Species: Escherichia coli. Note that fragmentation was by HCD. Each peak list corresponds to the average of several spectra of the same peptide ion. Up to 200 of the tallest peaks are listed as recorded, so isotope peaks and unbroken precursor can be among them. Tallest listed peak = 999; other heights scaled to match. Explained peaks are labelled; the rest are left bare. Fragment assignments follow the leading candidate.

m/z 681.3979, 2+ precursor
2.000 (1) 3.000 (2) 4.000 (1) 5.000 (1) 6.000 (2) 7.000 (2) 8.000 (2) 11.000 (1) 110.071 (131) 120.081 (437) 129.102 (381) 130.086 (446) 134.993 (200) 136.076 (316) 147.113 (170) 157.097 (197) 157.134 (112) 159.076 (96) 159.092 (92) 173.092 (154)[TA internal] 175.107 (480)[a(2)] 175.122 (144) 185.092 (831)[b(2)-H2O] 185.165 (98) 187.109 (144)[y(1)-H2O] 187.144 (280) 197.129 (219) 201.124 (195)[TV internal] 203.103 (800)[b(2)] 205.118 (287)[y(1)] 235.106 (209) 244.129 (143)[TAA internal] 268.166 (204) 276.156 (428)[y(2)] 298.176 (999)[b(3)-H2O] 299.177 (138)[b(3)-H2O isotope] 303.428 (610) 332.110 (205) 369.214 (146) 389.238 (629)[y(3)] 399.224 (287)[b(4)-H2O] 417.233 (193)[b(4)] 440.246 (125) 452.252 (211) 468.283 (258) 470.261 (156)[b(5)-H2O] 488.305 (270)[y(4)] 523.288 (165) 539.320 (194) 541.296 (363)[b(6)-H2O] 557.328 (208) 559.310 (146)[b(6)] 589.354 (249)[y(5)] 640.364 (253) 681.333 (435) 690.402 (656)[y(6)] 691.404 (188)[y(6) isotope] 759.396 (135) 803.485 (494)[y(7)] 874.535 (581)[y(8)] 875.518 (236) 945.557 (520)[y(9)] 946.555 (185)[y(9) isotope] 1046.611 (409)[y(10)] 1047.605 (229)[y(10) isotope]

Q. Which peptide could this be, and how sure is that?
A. TTLTAAITTVLAK(cm) (0.99)

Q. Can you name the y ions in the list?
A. y1, y2, y3, y4, y5, y6, y7, y8, y9 and y10.